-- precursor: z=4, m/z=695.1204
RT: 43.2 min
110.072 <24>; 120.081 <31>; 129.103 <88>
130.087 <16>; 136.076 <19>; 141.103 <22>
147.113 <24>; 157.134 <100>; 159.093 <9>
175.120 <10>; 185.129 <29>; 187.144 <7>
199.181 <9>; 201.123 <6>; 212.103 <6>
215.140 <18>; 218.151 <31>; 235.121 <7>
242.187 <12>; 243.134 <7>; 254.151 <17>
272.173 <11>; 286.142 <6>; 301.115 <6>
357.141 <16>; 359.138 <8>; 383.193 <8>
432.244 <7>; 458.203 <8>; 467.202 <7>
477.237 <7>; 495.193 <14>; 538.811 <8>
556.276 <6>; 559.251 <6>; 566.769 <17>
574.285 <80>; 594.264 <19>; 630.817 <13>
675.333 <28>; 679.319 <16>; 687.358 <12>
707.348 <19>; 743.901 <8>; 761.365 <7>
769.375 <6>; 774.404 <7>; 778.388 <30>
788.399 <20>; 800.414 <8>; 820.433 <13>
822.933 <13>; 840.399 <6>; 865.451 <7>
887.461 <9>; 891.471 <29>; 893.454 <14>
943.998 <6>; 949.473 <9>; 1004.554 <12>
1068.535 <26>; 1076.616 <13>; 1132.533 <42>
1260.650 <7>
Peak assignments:
  147.113 y1 +K
  218.151 y2 +A
  477.237 y5 +GSD
  574.285 y6 +P
  675.333 y7 +T
  774.404 y8 +V
  1132.533 y11 +PNM(ox)
  566.769 y11²⁺
  630.817 y12²⁺ +K
  687.358 y13²⁺ +L
  743.901 y14²⁺ +L
  822.933 y16²⁺ +GT
  887.461 y17²⁺ +E
  943.998 y18²⁺ +L
  185.129 b2 +AL
  679.319 b6
  778.388 b7 +V
  891.471 b8 +L
  1004.554 b9 +L
  129.103 y1-H2O
  130.087 y1-NH3
  201.123 y2-NH3
  556.276 y6-H2O
  1068.535 y11-CH4SO
  761.365 b7-NH3
  157.134 a2
  187.144 int. TL-CO
  212.103 int. PN
  215.140 int. TL
  242.187 int. LK
  243.134 int. LE
  357.141 int. PGSD
  359.138 int. PNM(ox)
  495.193 int. NDQH
  110.072 immonium H
ID: ALNDQHVLLEGTLLKPNM(ox)VTPGSDAK
How sure: 99%
PTMs: oxidation on M18

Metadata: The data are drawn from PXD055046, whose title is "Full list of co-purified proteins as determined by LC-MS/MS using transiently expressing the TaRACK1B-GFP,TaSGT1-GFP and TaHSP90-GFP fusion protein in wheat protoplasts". The sample was taken from Triticum aestivum. Digestion protease: trypsin. Fragmentation by HCD.